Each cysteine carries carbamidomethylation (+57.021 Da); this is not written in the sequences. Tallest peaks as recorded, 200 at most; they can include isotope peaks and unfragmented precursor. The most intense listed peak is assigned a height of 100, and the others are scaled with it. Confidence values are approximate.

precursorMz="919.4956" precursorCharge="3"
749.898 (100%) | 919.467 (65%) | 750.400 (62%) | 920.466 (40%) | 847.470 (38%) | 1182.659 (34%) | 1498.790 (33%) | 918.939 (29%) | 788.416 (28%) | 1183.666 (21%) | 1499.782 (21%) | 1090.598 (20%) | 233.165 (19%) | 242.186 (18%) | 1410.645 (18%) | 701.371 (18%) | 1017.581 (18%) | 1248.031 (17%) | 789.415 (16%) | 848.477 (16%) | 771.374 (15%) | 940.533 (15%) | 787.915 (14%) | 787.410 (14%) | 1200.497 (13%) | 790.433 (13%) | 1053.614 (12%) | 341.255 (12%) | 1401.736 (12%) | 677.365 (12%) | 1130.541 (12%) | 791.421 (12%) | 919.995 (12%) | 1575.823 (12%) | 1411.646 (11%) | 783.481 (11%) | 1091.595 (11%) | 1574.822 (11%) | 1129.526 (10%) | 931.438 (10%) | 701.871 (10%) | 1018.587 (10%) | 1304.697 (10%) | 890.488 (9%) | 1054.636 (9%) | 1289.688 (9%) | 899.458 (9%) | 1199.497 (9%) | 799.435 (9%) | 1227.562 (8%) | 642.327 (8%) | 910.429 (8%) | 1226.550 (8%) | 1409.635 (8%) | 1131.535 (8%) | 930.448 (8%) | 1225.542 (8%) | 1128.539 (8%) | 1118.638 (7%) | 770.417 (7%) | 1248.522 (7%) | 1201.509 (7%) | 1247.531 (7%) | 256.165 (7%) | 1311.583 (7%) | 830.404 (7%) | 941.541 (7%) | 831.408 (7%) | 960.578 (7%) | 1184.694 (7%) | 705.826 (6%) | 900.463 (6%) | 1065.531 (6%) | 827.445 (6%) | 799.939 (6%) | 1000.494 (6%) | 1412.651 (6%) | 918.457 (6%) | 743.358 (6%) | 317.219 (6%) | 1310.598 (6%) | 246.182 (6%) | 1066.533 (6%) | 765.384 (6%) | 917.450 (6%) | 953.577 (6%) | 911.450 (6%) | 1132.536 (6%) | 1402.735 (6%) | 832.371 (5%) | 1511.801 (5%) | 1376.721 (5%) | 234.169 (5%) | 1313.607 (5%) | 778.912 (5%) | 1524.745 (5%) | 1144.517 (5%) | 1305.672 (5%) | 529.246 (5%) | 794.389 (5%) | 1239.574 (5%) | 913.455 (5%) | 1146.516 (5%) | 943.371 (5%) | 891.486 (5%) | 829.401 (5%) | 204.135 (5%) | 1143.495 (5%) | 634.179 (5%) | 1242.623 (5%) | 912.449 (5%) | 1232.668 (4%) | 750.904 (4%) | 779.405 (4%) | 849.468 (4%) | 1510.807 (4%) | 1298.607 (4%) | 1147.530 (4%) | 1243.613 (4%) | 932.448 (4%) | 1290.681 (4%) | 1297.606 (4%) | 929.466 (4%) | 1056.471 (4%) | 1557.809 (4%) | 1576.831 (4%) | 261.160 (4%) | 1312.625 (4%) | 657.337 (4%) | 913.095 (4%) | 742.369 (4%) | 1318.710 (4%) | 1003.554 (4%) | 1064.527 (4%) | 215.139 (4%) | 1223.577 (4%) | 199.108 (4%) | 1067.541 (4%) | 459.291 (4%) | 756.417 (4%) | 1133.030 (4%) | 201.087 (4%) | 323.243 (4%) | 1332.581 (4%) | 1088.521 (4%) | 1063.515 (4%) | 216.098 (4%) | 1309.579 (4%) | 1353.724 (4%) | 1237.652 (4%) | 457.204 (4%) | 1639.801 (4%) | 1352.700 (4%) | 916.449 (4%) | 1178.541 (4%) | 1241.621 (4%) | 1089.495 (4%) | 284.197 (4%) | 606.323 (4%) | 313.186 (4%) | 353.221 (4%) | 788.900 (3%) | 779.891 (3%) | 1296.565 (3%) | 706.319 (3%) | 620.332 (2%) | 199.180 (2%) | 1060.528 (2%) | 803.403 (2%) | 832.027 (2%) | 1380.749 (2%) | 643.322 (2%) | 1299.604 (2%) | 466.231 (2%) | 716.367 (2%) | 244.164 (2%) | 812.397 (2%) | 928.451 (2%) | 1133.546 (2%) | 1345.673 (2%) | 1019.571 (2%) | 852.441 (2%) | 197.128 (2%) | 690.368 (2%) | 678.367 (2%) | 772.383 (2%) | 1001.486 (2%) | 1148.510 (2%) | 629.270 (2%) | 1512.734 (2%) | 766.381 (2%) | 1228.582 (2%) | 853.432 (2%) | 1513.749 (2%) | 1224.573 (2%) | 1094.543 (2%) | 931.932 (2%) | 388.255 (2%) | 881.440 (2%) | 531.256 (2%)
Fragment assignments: 246.18: y2, 317.22: y3, 388.26: y4, 459.29: y5, 606.32: y6, 677.37: y7, 847.47: y9, 1017.58: y11, 1232.67: y13, 1289.69: y14, 1376.72: y15, 1574.82: y17, 852.44: y18 2+, 284.20: b3, 827.45: b8, 940.53: b9, 1053.61: b10, 1182.66: b11, 1380.75: b13, 953.58: y11-CH4SO, 1557.81: y17-NH3, 778.91: y17-H2O 2+, 313.19: int AAAV, 457.20: int PTSGN, 529.25: int PGCTL, 642.33: int PGCTLI, 678.37: y7 isotope, 848.48: y9 isotope, 941.54: b9 isotope, 1018.59: y11 isotope, 1183.67: b11 isotope, 1290.68: y14 isotope, 1575.82: y17 isotope, 1576.83: y17 2nd isotope
Leading candidate: GILKPGCTLIEPTSGNTGIGLAM[+15.9949]AAAVK (firm, 99%)
Elemental formula: C119H206N32O38S2; Calculated monoisotopic mass: 2755.4612 Da; Neutral mass: 2755.465 Da
Likely interfering peptide: CDDENISIVTSEDVLK, charge 2, m/z 918.93; its peaks: 634.18: b5, 690.37: y6, 791.42: y7, 890.49: y8, 1090.60: y10

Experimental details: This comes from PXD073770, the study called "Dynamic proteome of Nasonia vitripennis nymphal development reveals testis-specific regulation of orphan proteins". In terms of species, the sample is from Nasonia vitripennis. Proteins were cut into peptides with trypsin. The data come from Q Exactive HF.